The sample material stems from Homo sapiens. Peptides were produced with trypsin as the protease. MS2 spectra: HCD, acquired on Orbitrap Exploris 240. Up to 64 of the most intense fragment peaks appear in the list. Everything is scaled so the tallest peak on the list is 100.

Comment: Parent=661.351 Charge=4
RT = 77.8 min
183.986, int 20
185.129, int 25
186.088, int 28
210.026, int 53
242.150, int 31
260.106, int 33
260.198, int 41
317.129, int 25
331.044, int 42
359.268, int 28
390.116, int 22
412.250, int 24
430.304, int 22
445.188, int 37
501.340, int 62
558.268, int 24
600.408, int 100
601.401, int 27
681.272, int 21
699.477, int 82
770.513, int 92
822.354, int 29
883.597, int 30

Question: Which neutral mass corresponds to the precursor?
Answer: 2641.375 Da, which is the difference m/z − 1.00728 multiplied by 4.

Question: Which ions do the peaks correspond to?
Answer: 260.198 is y2; 359.268 is y3; 430.304 is y4; 501.340 is y5; 600.408 is y6; 699.477 is y7; 770.513 is y8; 883.597 is y9; 186.088 is b2; 317.129 is b3; 445.188 is b4; 558.268 is b5; 822.354 is b15-NH3^2; 185.129 is internal LA; 242.150 is internal QI; 260.106 is internal MQ

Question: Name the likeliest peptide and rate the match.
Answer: NAMQIVGFMDHEAESVLAVVAAVLK (99%)

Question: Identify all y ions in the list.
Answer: y2, y3, y4, y5, y6, y7, y8 and y9.

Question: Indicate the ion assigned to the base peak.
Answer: The ion y6 accounts for m/z 600.408: the last 6 residues (VAAVLK), charge 1+.

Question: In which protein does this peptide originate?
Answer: Unconventional myosin-Ib (MYO1B, O43795), residues 256 to 280.